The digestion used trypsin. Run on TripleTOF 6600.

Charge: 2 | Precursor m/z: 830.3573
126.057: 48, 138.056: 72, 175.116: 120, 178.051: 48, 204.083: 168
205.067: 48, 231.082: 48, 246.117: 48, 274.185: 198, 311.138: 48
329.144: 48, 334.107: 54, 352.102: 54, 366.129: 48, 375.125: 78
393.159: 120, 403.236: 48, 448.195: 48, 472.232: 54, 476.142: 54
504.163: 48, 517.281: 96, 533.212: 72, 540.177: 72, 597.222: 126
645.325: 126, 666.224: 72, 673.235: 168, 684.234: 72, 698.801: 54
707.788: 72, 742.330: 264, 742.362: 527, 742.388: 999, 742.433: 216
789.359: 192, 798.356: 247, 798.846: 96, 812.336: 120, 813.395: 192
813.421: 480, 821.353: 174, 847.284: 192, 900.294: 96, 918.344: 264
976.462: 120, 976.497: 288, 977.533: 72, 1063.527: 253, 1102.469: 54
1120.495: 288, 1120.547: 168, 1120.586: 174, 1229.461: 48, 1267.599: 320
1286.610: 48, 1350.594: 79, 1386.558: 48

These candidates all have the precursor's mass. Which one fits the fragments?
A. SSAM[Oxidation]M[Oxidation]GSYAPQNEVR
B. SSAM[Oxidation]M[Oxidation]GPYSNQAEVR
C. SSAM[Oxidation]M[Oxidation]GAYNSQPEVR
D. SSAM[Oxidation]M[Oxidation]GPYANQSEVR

A fits best. b and y ions matched to peaks: 16 for A, 8 for B, 8 for C and 8 for D.

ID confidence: 99%
Explained peaks: [(175.116, "y1"), (205.067, "internal-M[Oxidation]G"), (274.185, "y2"), (352.102, "internal-M[Oxidation]M[Oxidation]G"), (403.236, "y3"), (517.281, "y4"), (540.177, "b5"), (645.325, "y5"), (666.224, "b7-H2O"), (684.234, "b7"), (698.801, "y12-H2O^2+"), (742.388, "y6"), (813.421, "y7"), (821.353, "precursor-H2O^2+"), (847.284, "b8"), (918.344, "b9"), (976.497, "y8"), (1063.527, "y9"), (1120.547, "y10"), (1267.599, "y11"), (1386.558, "b13")]